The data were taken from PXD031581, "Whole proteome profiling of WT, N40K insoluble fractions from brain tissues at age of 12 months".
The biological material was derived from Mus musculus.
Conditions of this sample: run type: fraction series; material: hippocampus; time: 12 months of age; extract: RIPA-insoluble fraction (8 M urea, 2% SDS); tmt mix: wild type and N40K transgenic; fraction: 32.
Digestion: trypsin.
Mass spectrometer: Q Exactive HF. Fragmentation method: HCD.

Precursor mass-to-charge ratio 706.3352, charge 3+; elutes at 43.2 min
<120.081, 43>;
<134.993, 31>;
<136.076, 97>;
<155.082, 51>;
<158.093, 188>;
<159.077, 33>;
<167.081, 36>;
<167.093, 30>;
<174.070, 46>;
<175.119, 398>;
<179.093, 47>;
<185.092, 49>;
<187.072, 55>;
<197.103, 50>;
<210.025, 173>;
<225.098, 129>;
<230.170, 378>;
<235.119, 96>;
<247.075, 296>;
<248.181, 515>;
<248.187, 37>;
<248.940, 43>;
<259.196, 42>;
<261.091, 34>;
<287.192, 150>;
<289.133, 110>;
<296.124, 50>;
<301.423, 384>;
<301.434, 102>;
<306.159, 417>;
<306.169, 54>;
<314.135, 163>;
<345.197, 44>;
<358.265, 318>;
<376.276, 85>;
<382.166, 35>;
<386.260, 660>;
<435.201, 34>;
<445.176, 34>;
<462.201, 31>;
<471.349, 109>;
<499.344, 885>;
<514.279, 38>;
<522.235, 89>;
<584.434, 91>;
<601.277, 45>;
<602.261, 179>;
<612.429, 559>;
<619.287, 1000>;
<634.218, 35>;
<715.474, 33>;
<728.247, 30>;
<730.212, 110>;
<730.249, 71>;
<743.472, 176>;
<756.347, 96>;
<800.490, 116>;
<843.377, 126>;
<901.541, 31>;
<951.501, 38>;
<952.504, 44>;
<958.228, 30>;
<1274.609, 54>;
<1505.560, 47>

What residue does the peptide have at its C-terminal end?
The residue is arginine (R).

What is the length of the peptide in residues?
17 residues.

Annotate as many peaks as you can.
158.093: y1-17 | 159.077: internal GE-28 | 167.081: internal PS-18 | 175.119: y1 | 185.092: internal PS | 187.072: internal GE | 197.103: internal SH-28 | 225.098: internal SH | 230.170: whole tag | 235.119: internal HP | 259.196: a1 | 261.091: internal EM | 287.192: b1 | 289.133: y2-17 | 296.124: internal PSE-18 | 306.159: y2 | 314.135: internal PSE | 358.265: a2 | 386.260: b2 | 435.201: y3 | 445.176: internal PSEM | 471.349: a3 | 499.344: b3 | 522.235: y4 | 584.434: a4 | 601.277: y5-18 | 602.261: y5-17 | 612.429: b4 | 619.287: y5 | 715.474: a5 | 743.472: b5 | 756.347: y6 | 800.490: b6 | 843.377: y7 | 1274.609: b10 | 1505.560: y13

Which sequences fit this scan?
[TMT6plex]-GVIIMGEDDDSHPSEMR
Confidence in the match: 0.99

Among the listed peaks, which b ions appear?
b1, b2, b3, b4, b5, b6 and b10.

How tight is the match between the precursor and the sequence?
m/z (calc) = 706.3329; error = +3.3 ppm.

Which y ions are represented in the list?
y1, y2, y3, y4, y5, y6, y7 and y13.

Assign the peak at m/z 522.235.
At m/z 522.235: y4, corresponding to the last 4 residues (SEMR), charge 1+.